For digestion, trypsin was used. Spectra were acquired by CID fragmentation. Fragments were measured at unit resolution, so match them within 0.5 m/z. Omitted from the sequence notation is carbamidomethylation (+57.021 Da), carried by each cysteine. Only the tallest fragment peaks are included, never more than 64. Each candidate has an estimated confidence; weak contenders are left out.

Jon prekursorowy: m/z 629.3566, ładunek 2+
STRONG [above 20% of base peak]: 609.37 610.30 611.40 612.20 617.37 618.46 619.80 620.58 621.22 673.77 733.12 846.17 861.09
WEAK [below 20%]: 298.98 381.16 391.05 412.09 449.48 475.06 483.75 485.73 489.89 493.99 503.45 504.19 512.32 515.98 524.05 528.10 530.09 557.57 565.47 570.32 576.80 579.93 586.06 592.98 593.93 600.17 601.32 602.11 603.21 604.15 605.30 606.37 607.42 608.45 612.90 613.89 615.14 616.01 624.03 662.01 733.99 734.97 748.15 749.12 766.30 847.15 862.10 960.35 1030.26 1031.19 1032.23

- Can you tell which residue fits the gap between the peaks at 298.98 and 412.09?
  Subtraction gives 113.11, which matches the residue mass of leucine or isoleucine (L/I) (113.08).

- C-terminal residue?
  K, that is, lysine.

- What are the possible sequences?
  INALIEEAGSLK
Confidence in the match: near certain
Other candidates: none in contention

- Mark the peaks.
  b3 298.98
b4 412.09
y5 475.06
y6 604.15
precursor-H2O++ 620.58
precursor-NH3++ 621.22
y7 733.12
y7 13C 733.99
b7-NH3 766.30
y8 846.17
y8 13C 847.15
y10 1030.26